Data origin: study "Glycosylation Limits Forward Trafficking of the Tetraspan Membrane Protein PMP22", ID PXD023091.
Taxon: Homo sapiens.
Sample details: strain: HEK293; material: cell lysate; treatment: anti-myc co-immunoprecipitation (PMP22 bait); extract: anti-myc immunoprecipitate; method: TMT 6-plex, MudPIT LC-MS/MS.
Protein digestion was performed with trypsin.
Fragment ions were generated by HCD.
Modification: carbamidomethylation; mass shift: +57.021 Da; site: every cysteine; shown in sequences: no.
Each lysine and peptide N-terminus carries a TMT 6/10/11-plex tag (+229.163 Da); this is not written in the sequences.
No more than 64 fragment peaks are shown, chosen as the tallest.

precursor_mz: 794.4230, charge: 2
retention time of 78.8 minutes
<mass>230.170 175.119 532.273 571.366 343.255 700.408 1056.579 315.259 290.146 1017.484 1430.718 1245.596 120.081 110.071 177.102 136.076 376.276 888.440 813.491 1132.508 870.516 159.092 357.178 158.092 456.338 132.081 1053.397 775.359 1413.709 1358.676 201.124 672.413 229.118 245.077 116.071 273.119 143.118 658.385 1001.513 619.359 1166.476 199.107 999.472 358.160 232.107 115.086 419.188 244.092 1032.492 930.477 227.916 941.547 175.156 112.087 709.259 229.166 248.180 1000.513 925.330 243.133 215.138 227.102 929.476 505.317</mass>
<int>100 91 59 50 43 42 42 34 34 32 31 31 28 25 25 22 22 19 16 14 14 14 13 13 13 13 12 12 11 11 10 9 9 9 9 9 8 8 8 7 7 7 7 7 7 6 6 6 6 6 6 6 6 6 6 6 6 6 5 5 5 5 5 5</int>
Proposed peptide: ILDEIGADIEDR (firm, 99%)
Mods: only the fixed ones
Formula: C65[13C]4H115N16[15N]O25
Calculated monoisotopic mass: 1586.8355 Da
Matched intensity: 69%
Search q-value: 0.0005
Organism: Homo sapiens
Cleavage: one end was not made by the enzyme
Residues the ladder does not order: none
Interpreted peaks: 175.119 -> y1, 290.146 -> y2, 419.188 -> y3, 532.273 -> y4, 775.359 -> y7, 888.440 -> y8, 1017.484 -> y9, 1132.508 -> y10, 1245.596 -> y11, 343.255 -> b1, 456.338 -> b2, 571.366 -> b3, 700.408 -> b4, 813.491 -> b5, 870.516 -> b6, 941.547 -> b7, 1056.579 -> b8, 158.092 -> y1-NH3, 273.119 -> y2-NH3, 999.472 -> y9-H2O, 315.259 -> a1, 672.413 -> a4, 201.124 -> internal LD-CO, 215.138 -> internal EI-CO, 229.118 -> internal LD, 243.133 -> internal EI, 244.092 -> internal GAD, 245.077 -> internal DE, 357.178 -> internal IGAD, 358.160 -> internal LDE, 112.087 -> immonium R-NH3, 230.170 -> cleaved tag